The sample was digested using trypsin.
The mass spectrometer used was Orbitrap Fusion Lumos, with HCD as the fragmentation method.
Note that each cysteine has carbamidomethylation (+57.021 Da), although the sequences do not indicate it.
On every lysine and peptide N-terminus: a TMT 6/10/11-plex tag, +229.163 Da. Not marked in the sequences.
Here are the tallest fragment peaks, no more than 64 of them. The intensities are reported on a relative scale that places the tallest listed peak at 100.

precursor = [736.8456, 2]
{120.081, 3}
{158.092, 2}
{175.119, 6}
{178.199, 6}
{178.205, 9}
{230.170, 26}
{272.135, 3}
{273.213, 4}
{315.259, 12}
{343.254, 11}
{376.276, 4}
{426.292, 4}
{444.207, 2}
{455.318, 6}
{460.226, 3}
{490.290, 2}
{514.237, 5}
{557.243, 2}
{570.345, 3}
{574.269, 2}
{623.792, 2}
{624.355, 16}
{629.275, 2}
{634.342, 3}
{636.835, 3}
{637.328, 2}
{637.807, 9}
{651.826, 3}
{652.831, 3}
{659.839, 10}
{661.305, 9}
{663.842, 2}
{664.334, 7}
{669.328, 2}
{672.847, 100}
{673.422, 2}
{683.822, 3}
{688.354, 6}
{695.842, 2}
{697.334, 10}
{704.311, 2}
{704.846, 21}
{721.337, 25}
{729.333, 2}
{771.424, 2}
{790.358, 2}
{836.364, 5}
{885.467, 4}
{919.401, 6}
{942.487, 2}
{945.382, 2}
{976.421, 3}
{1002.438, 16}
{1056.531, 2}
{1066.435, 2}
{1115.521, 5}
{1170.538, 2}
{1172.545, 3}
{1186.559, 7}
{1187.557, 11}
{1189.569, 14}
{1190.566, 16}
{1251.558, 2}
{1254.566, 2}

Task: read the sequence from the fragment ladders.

The precursor at m/z 736.8456 with charge 2+ has a neutral mass of 1471.677 Da.

The y ions, taken from the C-terminus, build up from water plus a proton (19.018):
y1 175.119: +156.101 = R
y 460.226: +285.107 = unidentified residues
y 574.269: +114.043 = N
y 721.337: +147.068 = F
y 836.364: +115.027 = D
Remaining mass between the last y ion and MH+: 636.32 = unidentified residues

b ladder, read from the N-terminal end, beginning with a proton (1.007):
b1 343.254: +342.247 = L/I with the terminal +229.16
b2 490.290: +147.036 = M(+15.99)
b3 637.328: +147.038 = M(+15.99)

The steps fix LM[Oxidation]M[Oxidation]DFN(285.107 Da)R, where a mass stands for residues that they leave open. L is written for L/I.

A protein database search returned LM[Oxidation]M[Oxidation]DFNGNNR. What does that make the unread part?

285.107 Da is GNN, whose residues add up to 285.107.
The peptide's calculated mass is 1471.675 Da.

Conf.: 0.99
Interpreted peaks: 175.119 is y1 | 460.226 is y4 | 574.269 is y5 | 721.337 is y6 | 836.364 is y7 | 343.254 is b1 | 490.290 is b2 | 637.328 is b3 | 158.092 is y1-NH3 | 272.135 is y2-NH3 | 557.243 is y5-NH3 | 704.311 is y6-NH3 | 919.401 is y8-CH4SO | 1066.435 is y9-CH4SO | 426.292 is b2-CH4SO | 688.354 is b4-CH4SO | 315.259 is a1 | 704.846 is parent-CH4SO++ | 120.081 is Imm-F | 230.170 is cleaved tag